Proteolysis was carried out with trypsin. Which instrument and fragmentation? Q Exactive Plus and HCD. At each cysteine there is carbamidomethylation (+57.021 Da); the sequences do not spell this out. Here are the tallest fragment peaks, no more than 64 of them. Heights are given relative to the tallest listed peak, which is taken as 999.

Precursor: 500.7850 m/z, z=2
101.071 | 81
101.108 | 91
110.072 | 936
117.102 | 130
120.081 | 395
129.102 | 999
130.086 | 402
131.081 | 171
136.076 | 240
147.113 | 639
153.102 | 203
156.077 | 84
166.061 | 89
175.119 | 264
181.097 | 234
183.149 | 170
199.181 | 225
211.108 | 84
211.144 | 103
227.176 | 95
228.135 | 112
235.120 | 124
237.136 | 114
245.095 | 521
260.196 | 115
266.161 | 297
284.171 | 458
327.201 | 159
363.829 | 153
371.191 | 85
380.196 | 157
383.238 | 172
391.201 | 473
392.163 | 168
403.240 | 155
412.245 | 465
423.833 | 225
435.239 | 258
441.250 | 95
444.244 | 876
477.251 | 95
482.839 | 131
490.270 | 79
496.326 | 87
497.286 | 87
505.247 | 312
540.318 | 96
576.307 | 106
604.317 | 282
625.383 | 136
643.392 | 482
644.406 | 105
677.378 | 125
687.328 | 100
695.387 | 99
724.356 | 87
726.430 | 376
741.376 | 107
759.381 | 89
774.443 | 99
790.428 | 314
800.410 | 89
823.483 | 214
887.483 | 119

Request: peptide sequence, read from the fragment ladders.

The 2+ precursor at m/z 500.7850 corresponds to a neutral mass of 999.555 Da.

y ladder, read from the C-terminal end, beginning with water plus a proton (19.018):
y1 147.113: +128.095 = K
y2 284.171: +137.058 = H
y3 383.238: +99.067 = V
y4 496.326: +113.088 = L/I
y5 643.392: +147.066 = F
y6 790.428: +147.036 = M(+15.99)
y7 887.483: +97.055 = P
From the last y ion up to MH+: 113.08 = L/I

b-ion series, N-terminus onward, starting at 1.007 (a proton):
b2 211.144: +210.137 = a gap that could be L/I + P
b4 505.247: +294.103 = a gap that could be F + M(+15.99), or M + Y

Peptide: IPM[+15.9949]FIVHK | calculated mass: 999.558 Da. Telling L from I takes more than these masses.

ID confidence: firm
Labelled peaks: immonium K (101.108); immonium H (110.072); immonium F (120.081); y1-H2O (129.102); y1-NH3 (130.086); y1 (147.113); a2 (183.149); b2 (211.144); y2-H2O (266.161); y2 (284.171); y3 (383.238); int(PM[+15.9949]F) (392.163); y7-CH4SO 2+ (412.245); b4-CH4SO (441.250); y7 2+ (444.244); a4 (477.251); y4 (496.326); int(FIVH) (497.286); b4 (505.247); int(PM[+15.9949]FIV) (604.317); y5 (643.392); y6-CH4SO (726.430); int(PM[+15.9949]FIVH) (741.376); y6 (790.428); y7-CH4SO (823.483); y7 (887.483)